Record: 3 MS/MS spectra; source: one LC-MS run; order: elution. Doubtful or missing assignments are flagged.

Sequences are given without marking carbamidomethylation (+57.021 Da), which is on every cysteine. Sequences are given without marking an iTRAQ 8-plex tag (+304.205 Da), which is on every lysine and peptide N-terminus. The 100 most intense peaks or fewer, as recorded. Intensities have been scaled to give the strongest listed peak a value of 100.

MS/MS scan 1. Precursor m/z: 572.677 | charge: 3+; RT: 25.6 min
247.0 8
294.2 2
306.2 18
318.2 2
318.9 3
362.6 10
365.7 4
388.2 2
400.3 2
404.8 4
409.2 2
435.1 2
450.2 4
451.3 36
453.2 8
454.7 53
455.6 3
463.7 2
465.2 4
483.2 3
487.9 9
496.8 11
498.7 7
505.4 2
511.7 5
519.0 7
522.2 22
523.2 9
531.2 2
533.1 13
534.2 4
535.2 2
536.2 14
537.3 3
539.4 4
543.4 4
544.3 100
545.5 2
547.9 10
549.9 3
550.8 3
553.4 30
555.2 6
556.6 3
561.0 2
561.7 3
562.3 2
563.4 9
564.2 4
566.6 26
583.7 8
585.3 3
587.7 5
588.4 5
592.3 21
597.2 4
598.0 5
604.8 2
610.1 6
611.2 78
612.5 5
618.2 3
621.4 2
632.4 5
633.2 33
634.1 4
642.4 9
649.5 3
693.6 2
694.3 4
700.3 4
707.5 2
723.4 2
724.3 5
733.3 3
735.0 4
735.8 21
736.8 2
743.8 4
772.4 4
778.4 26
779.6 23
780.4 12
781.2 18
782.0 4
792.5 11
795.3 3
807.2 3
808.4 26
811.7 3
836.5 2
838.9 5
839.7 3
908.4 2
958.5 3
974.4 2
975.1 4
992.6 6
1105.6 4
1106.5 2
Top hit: LLYNPSLCK, probability 85%
Peak labels:
451.3 → y(1)+
611.2 → y(2)+
306.2 → y(2)++
724.3 → y(3)+
362.6 → y(3)++
908.4 → y(5)+
454.7 → y(5)++
531.2 → b(2)+
694.3 → b(3)+
808.4 → b(4)+
453.2 → b(5)++
992.6 → b(6)+
496.8 → b(6)++
1105.6 → b(7)+
553.4 → b(7)++
633.2 → b(8)++
487.9 → b(6)-H2O++
544.3 → b(7)-H2O++
566.6 → parent-H2O+++
1106.5 → b(7)+ 13C

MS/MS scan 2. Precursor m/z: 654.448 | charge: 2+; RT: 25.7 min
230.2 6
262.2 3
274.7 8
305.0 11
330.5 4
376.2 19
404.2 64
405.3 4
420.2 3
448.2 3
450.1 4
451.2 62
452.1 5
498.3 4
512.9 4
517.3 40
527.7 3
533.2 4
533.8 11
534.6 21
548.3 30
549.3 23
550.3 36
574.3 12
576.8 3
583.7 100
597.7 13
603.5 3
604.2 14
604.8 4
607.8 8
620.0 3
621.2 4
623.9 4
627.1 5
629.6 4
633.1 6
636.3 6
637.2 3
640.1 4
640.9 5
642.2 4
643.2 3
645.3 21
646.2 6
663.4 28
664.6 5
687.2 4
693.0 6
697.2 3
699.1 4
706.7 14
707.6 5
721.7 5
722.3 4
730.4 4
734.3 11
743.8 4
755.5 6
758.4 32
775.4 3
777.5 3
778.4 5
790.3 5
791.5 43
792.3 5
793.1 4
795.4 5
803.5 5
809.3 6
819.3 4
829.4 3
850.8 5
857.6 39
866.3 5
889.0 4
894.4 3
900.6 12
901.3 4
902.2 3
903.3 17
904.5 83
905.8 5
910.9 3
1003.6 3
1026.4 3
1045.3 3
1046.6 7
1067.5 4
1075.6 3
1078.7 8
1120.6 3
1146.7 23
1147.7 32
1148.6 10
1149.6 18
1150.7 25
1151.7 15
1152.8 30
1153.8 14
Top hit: VLGAIVK, probability 80% or VIGALVK, probability 10%
The I/L forms fit the peaks equally well.
Peak labels for the leading candidate:
451.2 → y(1)+
550.3 → y(2)+
663.4 → y(3)+
734.3 → y(4)+
791.5 → y(5)+
904.5 → y(6)+
404.2 → b(1)+
517.3 → b(2)+
574.3 → b(3)+
758.4 → b(5)+
857.6 → b(6)+
376.2 → a(1)+
730.4 → a(5)+
405.3 → b(1)+ 13C
452.1 → y(1)+ 13C
664.6 → y(3)+ 13C
792.3 → y(5)+ 13C

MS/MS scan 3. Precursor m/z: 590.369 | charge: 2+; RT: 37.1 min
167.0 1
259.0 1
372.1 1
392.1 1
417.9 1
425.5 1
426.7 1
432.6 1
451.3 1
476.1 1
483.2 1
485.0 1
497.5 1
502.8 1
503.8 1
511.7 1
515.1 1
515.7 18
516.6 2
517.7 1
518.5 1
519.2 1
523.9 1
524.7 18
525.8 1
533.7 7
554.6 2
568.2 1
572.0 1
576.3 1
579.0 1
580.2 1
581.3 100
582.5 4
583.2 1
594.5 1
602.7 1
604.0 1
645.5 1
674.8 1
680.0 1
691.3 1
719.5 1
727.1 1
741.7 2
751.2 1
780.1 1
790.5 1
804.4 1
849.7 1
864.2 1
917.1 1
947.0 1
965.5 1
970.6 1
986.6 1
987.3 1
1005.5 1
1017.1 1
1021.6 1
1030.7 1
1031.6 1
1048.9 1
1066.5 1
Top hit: unidentified

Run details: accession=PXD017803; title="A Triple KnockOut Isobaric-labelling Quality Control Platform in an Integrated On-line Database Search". organism=Saccharomyces cerevisiae. Yeast digests labelled with TMTpro following the SL-TMT protocol; analysed on Orbitrap Fusion/Fusion Lumos by real-time search SPS-MS3 or high-resolution MS2. Enzyme used for proteolysis: trypsin. Ion dissociation was performed by CID. Fragments were measured at unit resolution, so match them within 0.5 m/z.